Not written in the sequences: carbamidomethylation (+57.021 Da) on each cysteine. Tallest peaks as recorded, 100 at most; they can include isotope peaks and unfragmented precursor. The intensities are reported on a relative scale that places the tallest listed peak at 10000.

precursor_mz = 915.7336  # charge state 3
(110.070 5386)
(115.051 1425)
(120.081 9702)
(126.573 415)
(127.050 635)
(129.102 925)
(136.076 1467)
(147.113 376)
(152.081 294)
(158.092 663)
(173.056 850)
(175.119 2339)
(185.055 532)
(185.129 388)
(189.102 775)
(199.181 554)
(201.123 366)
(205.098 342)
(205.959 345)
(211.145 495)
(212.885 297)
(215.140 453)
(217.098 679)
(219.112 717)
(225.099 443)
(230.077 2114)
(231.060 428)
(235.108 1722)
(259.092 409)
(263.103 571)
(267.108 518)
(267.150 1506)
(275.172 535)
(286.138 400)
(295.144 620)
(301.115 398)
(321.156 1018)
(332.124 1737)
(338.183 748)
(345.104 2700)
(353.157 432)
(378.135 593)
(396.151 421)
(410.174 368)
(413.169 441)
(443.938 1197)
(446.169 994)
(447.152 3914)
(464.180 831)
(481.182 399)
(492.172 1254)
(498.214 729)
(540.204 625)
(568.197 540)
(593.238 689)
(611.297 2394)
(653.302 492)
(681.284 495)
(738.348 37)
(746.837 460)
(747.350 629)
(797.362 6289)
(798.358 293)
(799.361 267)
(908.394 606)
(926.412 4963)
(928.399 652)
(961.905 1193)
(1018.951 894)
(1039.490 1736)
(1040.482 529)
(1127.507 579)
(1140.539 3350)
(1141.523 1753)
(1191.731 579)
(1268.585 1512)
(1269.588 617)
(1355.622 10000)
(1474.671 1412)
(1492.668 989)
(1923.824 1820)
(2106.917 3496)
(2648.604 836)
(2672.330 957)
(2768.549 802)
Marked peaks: 175.119 = y1 | 338.183 = y2 | 498.214 = y3 | 611.297 = y4 | 797.362 = y6 | 926.412 = y7 | 1039.490 = y8 | 1140.539 = y9 | 1268.585 = y10 | 1355.622 = y11 | 1492.668 = y12 | 961.905 = y16++ | 2106.917 = y18 | 1127.507 = y19++ | 115.051 = b2 | 230.077 = b3 | 345.104 = b4 | 492.172 = b5 | 158.092 = y1-NH3 | 321.156 = y2-NH3 | 481.182 = y3-NH3 | 908.394 = y7-H2O | 1474.671 = y12-H2O | 464.180 = a5 | 173.056 = internal GD | 185.129 = internal AL | 215.140 = internal TL | 219.112 = internal FA | 225.099 = internal HS | 231.060 = internal DD | 235.108 = internal DF-CO | 259.092 = internal EE | 263.103 = internal DF | 267.108 = internal EH | 267.150 = internal FF-CO | 286.138 = internal LGD | 295.144 = internal FF | 353.157 = internal HSQ | 396.151 = internal EEH | 410.174 = internal DFF | 110.070 = immonium H | 120.081 = immonium F | 136.076 = immonium Y | 1269.588 = y10 M+1
Possible identities: {"GGDDFFALGDEEHSQTLEGELCYR": 0.99}
Calculated monoisotopic mass: 2744.1660 Da
Precursor error: +4.7 ppm
Share of listed intensity explained: 73%
Bonds covered: 17 of 23
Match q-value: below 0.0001
Protein match: B3/B4 tRNA-binding domain-containing protein (HMPREF9195_01531, A0AA87TEJ6)
Protein positions: 136-159

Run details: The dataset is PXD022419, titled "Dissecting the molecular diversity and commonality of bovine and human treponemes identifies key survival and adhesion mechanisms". The sample: material: cell pellet. Proteolysis: trypsin. The measurements were made on Q Exactive.